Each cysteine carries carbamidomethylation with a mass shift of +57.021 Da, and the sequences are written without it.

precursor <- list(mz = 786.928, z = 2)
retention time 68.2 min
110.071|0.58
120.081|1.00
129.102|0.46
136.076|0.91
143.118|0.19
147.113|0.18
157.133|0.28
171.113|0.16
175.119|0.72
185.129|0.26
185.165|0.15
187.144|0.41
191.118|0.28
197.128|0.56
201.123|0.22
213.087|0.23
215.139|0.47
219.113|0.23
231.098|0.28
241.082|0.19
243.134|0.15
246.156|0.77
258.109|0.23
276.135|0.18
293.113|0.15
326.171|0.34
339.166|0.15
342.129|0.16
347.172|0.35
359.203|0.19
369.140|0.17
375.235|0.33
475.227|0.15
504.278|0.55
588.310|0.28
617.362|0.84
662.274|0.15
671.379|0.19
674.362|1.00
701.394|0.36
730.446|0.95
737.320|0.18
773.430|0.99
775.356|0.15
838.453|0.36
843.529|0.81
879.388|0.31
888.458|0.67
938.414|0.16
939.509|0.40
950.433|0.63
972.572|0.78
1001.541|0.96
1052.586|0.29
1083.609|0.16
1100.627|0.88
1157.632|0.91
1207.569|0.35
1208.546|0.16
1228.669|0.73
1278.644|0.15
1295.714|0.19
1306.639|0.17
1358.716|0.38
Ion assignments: 175.119 y1; 187.144 a2; 197.128 b2-18; 215.139 b2; 326.171 b3-18; 375.235 y3; 504.278 y4; 617.362 y5; 730.446 y6; 843.529 y7; 972.572 y8; 1083.609 y9-17; 1100.627 y9; 1358.716 y11
Rank 1: LTEEQELLLESLR
Probability correct: 0.50
Lower-ranked matches: LTEEQELLIESLR [0.50]

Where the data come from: Proteolysis was carried out with trypsin. MS instrument: Orbitrap Exploris 480 | fragmentation: HCD.